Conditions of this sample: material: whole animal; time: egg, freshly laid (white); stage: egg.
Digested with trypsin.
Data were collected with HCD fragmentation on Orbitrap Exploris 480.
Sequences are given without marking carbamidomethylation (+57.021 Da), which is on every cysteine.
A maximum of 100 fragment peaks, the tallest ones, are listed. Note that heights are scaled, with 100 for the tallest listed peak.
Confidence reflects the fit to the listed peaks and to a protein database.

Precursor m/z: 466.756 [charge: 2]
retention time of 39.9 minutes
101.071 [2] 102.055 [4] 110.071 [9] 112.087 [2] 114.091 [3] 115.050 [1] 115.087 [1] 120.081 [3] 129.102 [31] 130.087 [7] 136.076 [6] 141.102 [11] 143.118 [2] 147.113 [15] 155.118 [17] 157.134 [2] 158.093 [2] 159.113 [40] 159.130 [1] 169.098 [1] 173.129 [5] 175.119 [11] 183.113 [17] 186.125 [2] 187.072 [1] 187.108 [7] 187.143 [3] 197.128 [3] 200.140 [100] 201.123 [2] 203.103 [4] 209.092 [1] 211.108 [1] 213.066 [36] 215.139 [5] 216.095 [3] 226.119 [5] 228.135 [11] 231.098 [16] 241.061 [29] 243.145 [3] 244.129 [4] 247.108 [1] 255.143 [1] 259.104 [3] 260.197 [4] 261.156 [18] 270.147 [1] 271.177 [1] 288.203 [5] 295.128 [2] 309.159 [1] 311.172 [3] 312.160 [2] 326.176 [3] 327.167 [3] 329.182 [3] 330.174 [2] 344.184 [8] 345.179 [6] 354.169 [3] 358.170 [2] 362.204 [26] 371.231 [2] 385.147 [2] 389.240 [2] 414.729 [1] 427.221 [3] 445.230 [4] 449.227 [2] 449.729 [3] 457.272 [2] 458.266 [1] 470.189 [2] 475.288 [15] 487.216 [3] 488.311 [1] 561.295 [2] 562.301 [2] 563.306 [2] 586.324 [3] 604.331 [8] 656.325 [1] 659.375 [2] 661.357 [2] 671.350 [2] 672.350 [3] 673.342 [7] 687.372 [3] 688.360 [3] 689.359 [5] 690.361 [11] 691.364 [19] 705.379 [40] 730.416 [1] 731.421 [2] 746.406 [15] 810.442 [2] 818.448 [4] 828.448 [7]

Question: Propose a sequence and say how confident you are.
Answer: NITEITNK
Conf.: 99%

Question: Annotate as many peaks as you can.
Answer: 102.055 = immonium E; 129.102 = y1-H2O; 130.087 = y1-NH3; 147.113 = y1; 200.140 = a2; 211.108 = b2-NH3; 228.135 = b2; 243.145 = y2-H2O; 244.129 = y2-NH3; 261.156 = y2; 311.172 = b3-H2O; 329.182 = b3; 344.184 = y6-H2O²⁺; 345.179 = y3-NH3; 362.204 = y3; 445.230 = internal-TEIT; 458.266 = y4-NH3; 475.288 = y4; 586.324 = y5-H2O; 604.331 = y5; 687.372 = y6-H2O; 705.379 = y6

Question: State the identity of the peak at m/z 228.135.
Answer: m/z 228.135, ion b2, the first 2 residues (NI), charge 1+.

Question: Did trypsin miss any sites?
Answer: None.

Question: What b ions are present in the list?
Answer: b2 and b3.